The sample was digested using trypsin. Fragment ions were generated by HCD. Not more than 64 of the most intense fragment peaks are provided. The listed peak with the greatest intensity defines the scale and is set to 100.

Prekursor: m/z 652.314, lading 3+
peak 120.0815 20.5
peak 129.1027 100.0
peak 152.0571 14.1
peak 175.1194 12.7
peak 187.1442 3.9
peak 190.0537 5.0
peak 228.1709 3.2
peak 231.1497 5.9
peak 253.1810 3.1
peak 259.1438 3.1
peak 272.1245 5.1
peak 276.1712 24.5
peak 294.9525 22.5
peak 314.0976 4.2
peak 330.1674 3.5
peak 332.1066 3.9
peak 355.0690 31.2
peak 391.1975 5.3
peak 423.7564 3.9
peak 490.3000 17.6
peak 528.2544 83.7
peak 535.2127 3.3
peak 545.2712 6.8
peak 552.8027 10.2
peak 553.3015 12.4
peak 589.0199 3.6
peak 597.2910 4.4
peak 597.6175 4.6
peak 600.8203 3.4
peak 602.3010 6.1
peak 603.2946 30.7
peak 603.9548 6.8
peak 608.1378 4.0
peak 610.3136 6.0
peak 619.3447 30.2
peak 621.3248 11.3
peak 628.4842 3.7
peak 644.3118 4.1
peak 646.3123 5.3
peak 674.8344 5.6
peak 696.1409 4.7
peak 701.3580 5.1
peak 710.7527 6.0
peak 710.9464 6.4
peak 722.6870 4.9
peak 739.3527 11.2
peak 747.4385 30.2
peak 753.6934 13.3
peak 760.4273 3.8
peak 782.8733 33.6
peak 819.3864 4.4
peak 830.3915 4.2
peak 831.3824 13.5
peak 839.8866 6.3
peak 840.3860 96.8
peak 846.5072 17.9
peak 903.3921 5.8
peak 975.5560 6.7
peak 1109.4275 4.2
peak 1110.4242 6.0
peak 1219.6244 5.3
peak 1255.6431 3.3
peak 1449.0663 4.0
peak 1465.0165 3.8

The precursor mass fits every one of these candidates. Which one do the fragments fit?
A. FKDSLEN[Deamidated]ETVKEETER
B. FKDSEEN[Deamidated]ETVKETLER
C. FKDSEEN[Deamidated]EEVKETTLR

Answer C: FKDSEEN[Deamidated]EEVKETTLR. b and y ions with a match: 6 for A, 11 for B and 17 for C.

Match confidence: 99%
Labelled peaks:
y_1+ 175.1194
y_4+ 490.3000
y_5+ 619.3447
y_6+ 747.4385
y_7+ 846.5072
y_7++ 423.7564
y_8+ 975.5560
y_9++ 552.8027
y_10+ 1219.6244
y_10++ 610.3136
y_11++ 674.8344
y_12++ 739.3527
y_13++ 782.8733
y_14++ 840.3860
y_15+++ 603.2946
b_2+ 276.1712
b_3+ 391.1975
b_9+ 1109.4275
y_14-H2O++ 831.3824
b_2-NH3+ 259.1438
precursor-H2O+++ 646.3123
int VK 228.1709
immonium F 120.0815
y_9++ isotope 553.3015